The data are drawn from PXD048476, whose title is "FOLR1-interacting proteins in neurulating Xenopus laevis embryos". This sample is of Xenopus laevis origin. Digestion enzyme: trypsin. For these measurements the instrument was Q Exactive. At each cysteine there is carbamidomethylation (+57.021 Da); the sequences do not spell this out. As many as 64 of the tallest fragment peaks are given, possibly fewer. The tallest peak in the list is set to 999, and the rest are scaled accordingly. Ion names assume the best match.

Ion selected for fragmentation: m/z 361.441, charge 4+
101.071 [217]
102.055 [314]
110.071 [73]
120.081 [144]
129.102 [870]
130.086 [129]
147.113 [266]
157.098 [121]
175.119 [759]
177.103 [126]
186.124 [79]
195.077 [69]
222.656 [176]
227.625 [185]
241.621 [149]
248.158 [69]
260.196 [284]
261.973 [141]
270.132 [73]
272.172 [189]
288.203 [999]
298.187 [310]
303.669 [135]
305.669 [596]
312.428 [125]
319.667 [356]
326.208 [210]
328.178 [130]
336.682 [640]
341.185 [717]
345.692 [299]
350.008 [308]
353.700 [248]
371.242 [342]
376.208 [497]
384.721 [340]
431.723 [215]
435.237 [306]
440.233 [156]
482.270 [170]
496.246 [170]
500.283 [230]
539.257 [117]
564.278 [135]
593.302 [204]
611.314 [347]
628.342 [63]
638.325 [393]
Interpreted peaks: 101.071 (Q immonium), 102.055 (E immonium), 110.071 (H immonium), 175.119 (y1), 241.621 (b4++), 270.132 (b5++), 288.203 (y2), 319.667 (b6++), 371.242 (y3-CH4SO), 376.208 (b7++), 431.723 (b8-NH3++), 435.237 (y3), 440.233 (b8++), 496.246 (b9-NH3++), 500.283 (y4-CH4SO), 539.257 (b5), 564.278 (y4), 628.342 (y5-CH4SO), 638.325 (b6)
Top hit: DKTHGVIQEM[Oxidation]IR 99%
Modified residues: oxidation on M10 | Monoisotopic mass: 1441.7347 Da | From protein: Serine protease inhibitor A6 (serpina6, Q00387) | Location: 208-219 | Measured neutral mass: 1441.735 Da | Order taken from the database: D1-H4